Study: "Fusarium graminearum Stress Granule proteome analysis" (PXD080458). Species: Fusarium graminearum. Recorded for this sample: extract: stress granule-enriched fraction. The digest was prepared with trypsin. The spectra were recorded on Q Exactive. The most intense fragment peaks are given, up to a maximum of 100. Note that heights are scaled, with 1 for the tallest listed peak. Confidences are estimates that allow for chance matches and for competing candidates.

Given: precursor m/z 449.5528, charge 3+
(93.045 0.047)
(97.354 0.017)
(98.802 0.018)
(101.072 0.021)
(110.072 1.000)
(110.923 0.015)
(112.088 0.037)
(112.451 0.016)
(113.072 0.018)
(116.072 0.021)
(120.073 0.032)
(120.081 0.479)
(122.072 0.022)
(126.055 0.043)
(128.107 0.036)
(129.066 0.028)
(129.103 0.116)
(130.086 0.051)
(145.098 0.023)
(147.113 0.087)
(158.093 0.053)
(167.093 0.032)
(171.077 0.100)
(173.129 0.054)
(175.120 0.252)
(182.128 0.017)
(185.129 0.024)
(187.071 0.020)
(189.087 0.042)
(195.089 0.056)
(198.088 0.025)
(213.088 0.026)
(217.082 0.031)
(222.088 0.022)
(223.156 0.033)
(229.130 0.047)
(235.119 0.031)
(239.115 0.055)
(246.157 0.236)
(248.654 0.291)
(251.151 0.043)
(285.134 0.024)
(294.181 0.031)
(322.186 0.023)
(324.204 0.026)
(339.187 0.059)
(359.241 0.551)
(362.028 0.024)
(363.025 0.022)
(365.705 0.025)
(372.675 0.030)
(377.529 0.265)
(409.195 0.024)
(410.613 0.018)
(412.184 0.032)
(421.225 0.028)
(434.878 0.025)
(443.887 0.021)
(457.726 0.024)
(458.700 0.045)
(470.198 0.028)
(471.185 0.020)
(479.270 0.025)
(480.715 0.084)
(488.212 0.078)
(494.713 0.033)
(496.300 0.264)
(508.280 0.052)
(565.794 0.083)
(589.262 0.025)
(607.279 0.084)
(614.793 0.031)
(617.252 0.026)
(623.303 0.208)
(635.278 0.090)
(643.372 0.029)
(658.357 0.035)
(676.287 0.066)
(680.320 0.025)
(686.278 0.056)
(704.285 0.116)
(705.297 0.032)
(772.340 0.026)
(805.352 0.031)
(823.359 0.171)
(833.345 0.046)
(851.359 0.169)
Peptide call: TDDRESFHLAR
How sure: 99%
Mods: none
Elemental formula: C56H87N19O20
Theoretical neutral mass: 1345.6375 Da
Mass error: -0.7 ppm
Matched intensity: 74%
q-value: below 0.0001
From protein: Cystathionine beta-synthase (FUG_LOCUS323920, A0A4E9E9I7)
Location: 265-275
Organism: Gibberella zeae
Stretches of unproven order: none
Interpreted peaks: [(110.072, "imm(H)"), (112.088, "imm(R-NH3)"), (120.081, "imm(F)"), (158.093, "y1-NH3"), (175.120, "y1"), (185.129, "LA internal"), (189.087, "a2"), (217.082, "b2"), (223.156, "HL-CO internal"), (229.130, "y2-NH3"), (246.157, "y2"), (248.654, "y4(2+)"), (251.151, "HL internal"), (285.134, "FH internal"), (322.186, "y5(2+)"), (339.187, "y8(3+)"), (359.241, "y3"), (365.705, "y6(2+)"), (377.529, "y9(3+)"), (421.225, "y7-H2O(2+)"), (470.198, "b4-H2O"), (471.185, "b4-NH3"), (479.270, "y4-NH3"), (488.212, "b4"), (494.713, "b8(2+)"), (496.300, "y4"), (508.280, "y8(2+)"), (565.794, "y9(2+)"), (589.262, "a5"), (614.793, "y10-NH3(2+)"), (617.252, "b5"), (623.303, "y10(2+)"), (643.372, "y5"), (676.287, "a6"), (686.278, "b6-H2O"), (704.285, "b6"), (823.359, "a7"), (833.345, "b7-H2O"), (851.359, "b7")]